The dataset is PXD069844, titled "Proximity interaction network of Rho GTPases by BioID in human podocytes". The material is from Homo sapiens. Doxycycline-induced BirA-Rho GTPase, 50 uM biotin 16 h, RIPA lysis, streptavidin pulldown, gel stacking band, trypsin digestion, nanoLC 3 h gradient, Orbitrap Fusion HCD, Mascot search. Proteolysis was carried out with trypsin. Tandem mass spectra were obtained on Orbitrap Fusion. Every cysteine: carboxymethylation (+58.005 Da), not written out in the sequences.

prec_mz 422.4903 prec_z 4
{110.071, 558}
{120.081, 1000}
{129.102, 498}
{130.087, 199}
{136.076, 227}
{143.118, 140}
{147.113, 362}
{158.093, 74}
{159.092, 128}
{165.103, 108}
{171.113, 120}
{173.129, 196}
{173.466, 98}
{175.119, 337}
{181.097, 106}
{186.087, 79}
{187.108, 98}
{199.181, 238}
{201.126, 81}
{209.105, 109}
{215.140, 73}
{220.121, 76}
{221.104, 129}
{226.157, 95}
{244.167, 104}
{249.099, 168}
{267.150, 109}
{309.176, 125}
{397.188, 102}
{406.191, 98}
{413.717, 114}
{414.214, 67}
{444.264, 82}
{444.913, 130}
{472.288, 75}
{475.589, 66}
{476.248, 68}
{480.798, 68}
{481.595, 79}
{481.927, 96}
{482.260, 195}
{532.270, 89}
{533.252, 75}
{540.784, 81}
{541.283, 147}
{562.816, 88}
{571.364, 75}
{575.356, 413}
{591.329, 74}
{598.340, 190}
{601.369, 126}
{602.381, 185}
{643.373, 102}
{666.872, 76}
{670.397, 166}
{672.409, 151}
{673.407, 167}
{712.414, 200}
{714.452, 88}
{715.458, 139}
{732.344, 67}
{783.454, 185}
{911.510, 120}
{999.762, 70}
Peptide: LIQHANVQAHSSLIR
Confidence: firm
Also possible: none
Mods: none
Elemental formula: C73H123N25O21
Theoretical neutral mass: 1685.9325 Da
Precursor mass error: -0.3 ppm
Share of listed intensity explained: 26%
Order taken from the database: L1-Q3, N6-V7, S11-I14
Identified fragments: [(110.071, "imm(H)"), (575.356, "y5"), (175.119, "y1"), (199.181, "a2"), (712.414, "y6"), (598.340, "y11^2"), (783.454, "y7"), (444.913, "y12^3"), (911.510, "y8"), (562.816, "y10^2"), (666.872, "y12^2"), (158.093, "y1-NH3")]